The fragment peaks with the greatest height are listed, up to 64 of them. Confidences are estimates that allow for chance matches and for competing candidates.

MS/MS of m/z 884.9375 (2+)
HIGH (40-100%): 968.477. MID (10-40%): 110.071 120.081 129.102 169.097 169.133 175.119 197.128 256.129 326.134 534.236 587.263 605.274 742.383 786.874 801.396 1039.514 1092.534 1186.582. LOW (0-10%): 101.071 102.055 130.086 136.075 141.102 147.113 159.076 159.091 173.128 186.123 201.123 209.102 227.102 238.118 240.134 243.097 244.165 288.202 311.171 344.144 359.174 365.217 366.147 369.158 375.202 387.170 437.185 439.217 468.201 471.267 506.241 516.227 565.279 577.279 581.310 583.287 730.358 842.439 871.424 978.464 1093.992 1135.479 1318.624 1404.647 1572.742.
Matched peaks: y1 +R 175.119; y5 471.267; y8 +PSS 742.383; y9 +E 871.424; y10 +P 968.477; y11 +A 1039.514; y12 +F 1186.582; y14 +SM 1404.647; y16 +PA 1572.742; y16^2 786.874; b2 +PV 197.128; b4 +PA 365.217; b6 +SM 583.287; b7 +F 730.358; b8 +A 801.396; b6-H2O 565.279; a2 169.133; int(PA-CO) 141.102; int(AS) 159.076; int(PA) 169.097; int(PE) 227.102; int(PAS-H2O) 238.118; int(PAS) 256.129; int(SMF) 366.147; int(PASM) 387.170; int(ASMF) 437.185; int(PASMF) 534.236; int(PASMFA) 605.274; immonium E 102.055; immonium F 120.081
Proposed sequence: PVPASMFAPEPSSPGAAR
Probability correct: 0.99
PTMs: none
Monoisotopic mass: 1767.8614 Da
Explained intensity: 65%
Bonds covered: 9 of 17
Species: Homo sapiens

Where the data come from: The sample was obtained from Homo sapiens. Sample conditions: method: strong cation exchange fractionation; extract: strong cation exchange peptide fraction; fraction: SCX fraction 4. Fragment ions were generated by HCD.